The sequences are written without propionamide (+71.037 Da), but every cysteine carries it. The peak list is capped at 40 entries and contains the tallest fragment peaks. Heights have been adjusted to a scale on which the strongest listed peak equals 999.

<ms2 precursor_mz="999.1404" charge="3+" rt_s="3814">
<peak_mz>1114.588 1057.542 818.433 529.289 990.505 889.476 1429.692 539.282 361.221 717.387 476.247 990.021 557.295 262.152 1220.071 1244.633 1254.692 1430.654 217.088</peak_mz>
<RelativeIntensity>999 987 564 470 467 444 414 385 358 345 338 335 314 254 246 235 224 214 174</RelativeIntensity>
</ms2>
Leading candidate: ESLGGLPETPAGEEAQGEEGPAATQLDVSR
P(correct): 0.90
Alternative assignments: none
Mods: none; Molecular formula: C124H199N35O51; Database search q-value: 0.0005; From protein: Guanine nucleotide exchange factor for Rab-3A (RAB3IL1, Q2KJ58); Location: 34-63; Observed mass: 2994.399 Da
Fragment ions:
m/z 262.152: y2
m/z 361.221: y3
m/z 476.247: y4
m/z 529.289: y10++
m/z 539.282: b6-H2O
m/z 557.295: b6
m/z 717.387: y6
m/z 818.433: y7
m/z 889.476: y8
m/z 1114.588: y11
m/z 1220.071: y24++
m/z 1429.692: y14

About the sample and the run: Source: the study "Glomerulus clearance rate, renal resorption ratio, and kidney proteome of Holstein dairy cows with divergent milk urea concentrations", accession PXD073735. The sample under study is from Bos taurus. Sample details: strain: German Holstein; material: kidney cortex and medulla; medium: total mixed ration, 15% crude protein. The peptides come from proteins digested with trypsin. Data were collected on Q Exactive HF.